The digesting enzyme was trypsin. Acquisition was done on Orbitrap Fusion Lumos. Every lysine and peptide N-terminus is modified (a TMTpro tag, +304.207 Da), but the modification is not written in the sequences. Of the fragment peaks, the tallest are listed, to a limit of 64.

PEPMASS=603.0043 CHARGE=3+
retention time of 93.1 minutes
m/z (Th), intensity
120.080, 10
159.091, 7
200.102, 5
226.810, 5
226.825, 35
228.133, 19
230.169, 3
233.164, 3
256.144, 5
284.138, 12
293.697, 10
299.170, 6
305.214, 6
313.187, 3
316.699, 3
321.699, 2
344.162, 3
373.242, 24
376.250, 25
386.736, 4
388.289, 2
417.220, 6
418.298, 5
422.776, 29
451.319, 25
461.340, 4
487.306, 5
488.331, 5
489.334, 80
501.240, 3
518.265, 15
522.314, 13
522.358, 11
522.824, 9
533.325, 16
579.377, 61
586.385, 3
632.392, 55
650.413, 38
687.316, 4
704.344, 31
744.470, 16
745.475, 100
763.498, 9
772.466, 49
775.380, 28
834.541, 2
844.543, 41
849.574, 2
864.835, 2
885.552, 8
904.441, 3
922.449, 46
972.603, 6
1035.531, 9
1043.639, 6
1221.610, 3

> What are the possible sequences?
AIPWIFAWTQNR
How sure: firm, 99%

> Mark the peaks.
immonium F at 120.080 | immonium W at 159.091 | cleaved tag at 305.214 | y(5)-NH3++ at 344.162 | b(1) at 376.250 | y(3) at 417.220 | a(2) at 461.340 | b(2) at 489.334 | y(4)-NH3 at 501.240 | y(4) at 518.265 | b(3) at 586.385 | y(5)-NH3 at 687.316 | y(5) at 704.344 | a(4) at 744.470 | b(4) at 772.466 | y(6) at 775.380 | b(5) at 885.552 | y(7)-H2O at 904.441 | y(7) at 922.449 | y(8) at 1035.531 | y(9) at 1221.610
Probably mixed in: IDVIVQALAGAK, charge 3, m/z 602.72; its peaks: y(1) at 451.319 | y(2) at 522.358 | b(2) at 533.325 | y(3) at 579.377 | b(3) at 632.392 | y(4) at 650.413 | b(4) at 745.475 | y(5) at 763.498 | b(5) at 844.543 | b(6) at 972.603 | b(7) at 1043.639